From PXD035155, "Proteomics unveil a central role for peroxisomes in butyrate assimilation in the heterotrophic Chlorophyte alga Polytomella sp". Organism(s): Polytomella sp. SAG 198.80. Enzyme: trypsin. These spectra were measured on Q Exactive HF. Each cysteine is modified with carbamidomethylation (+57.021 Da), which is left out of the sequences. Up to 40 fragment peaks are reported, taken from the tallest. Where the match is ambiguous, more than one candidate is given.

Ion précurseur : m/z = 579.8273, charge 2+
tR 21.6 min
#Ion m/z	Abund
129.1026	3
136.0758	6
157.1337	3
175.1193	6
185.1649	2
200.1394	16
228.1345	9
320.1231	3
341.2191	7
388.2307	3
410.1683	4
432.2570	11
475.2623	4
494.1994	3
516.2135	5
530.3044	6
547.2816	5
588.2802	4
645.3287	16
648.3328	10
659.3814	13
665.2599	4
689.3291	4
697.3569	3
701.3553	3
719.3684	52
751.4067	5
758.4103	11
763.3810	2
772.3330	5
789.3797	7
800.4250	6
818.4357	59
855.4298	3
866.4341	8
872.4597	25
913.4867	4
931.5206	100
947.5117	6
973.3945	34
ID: NLLSAIDKER
Confidence in the match: 0.75
Peaks accounted for:
- y1, 175.1193
- a2, 200.1394
- b2, 228.1345
- b3, 341.2191
- y3, 432.2570
- y4, 547.2816
- y7-18, 800.4250
- y7, 818.4357
- y8, 931.5206